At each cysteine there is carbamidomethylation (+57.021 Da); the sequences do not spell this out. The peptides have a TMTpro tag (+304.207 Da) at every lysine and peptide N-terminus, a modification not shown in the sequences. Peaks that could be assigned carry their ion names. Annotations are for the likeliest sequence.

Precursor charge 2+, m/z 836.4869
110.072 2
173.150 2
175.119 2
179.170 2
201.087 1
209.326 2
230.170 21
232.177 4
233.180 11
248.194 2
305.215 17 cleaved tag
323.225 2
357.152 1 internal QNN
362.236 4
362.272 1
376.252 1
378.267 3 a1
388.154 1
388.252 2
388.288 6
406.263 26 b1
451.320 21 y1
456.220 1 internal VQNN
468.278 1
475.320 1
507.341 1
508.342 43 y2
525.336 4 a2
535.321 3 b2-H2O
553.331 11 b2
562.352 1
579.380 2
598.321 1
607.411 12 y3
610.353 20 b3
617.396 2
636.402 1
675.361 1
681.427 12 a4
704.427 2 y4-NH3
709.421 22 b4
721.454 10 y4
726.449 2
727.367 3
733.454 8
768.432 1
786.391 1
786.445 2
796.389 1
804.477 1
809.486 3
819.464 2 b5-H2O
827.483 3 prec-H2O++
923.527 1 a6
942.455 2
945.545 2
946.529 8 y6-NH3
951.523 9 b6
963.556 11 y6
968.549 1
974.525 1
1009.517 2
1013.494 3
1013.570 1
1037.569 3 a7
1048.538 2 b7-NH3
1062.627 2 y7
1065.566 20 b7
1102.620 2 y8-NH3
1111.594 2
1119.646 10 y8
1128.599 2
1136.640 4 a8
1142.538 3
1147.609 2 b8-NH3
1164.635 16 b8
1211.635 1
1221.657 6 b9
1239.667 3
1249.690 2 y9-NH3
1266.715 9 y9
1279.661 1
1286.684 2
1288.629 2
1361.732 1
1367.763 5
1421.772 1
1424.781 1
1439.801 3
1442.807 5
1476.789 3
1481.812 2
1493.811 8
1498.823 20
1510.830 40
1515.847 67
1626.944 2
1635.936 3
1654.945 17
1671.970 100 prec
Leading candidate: TFGVQNNVGK
Est. probability: 99%
Modified residues: only the fixed ones
Molecular formula: C62[13C]14H124N16[15N]4O21
Theoretical neutral mass: 1670.9601 Da
Matched intensity: 58%
Backbone bonds with an ion: 8 of 9
From protein: Titin (TTN, A0A9F5I8Y1)
Location: 5326-5335
Organism: Python bivittatus
Measured neutral mass: 1670.959 Da
Stretches of unproven order: Q5-N6

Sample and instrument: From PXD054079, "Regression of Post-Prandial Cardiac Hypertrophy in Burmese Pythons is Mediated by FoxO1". Sample origin: Python bivittatus. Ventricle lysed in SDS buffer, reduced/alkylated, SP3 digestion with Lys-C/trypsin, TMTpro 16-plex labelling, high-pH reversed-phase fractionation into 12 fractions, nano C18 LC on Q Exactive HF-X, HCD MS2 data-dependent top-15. Experimental condition: material: heart ventricle tissue; mixed: pooled feeding timepoints (TMT multiplex). Proteins were proteolysed with trypsin. Spectra were acquired on Q Exactive HF-X. These are deconvoluted peaks, so an ion of higher charge, the precursor included, can appear at its 1+ m/z.